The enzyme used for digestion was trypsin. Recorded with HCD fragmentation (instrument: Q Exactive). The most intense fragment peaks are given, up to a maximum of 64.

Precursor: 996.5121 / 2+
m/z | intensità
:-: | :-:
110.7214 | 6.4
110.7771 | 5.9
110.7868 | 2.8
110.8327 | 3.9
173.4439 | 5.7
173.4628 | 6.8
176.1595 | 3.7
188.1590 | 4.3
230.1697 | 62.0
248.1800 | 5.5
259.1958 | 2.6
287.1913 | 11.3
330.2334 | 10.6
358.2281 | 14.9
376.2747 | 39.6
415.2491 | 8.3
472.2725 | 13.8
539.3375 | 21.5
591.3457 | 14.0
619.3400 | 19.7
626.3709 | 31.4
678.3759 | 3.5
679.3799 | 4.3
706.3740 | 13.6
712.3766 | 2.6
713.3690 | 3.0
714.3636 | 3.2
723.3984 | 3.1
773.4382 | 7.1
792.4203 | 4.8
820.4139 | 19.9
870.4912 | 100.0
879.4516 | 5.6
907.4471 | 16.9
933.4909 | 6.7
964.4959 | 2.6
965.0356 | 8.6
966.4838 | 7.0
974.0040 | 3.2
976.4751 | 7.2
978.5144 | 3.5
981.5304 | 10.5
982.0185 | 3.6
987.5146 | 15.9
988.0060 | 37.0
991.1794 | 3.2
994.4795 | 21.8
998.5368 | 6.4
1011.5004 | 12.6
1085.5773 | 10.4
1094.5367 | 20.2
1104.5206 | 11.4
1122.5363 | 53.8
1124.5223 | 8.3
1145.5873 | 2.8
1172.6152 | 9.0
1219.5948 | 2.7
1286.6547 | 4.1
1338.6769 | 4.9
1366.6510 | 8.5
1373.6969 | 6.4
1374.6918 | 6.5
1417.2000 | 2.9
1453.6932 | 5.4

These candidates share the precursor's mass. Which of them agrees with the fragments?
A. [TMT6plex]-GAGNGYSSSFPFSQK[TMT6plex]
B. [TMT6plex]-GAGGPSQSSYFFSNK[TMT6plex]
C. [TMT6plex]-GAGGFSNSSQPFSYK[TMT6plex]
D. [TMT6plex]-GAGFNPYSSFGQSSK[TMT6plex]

C
The b and y ion matches total 4 for A, 5 for B, 22 for C and 5 for D.

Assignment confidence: very high
Peak annotations:
ion	m/z
y1	376.2747
y2	539.3375
y3	626.3709
y4	773.4382
y5	870.4912
y7	1085.5773
y8	1172.6152
y9	1286.6547
y10	1373.6969
b1	287.1913
b2	358.2281
b3	415.2491
b4	472.2725
b5	619.3400
b6	706.3740
b7	820.4139
b8	907.4471
b9	994.4795
b10	1122.5363
b11	1219.5948
b12	1366.6510
b13	1453.6932
y6-NH3	981.5304
b9-H2O	976.4751
b10-H2O	1104.5206
a1	259.1958
a2	330.2334
a5	591.3457
a6	678.3759
a7	792.4203
a8	879.4516
a9	966.4838
a10	1094.5367
parent-H2O++	987.5146
parent-NH3++	988.0060
cleaved tag	230.1697
y10 isotope	1374.6918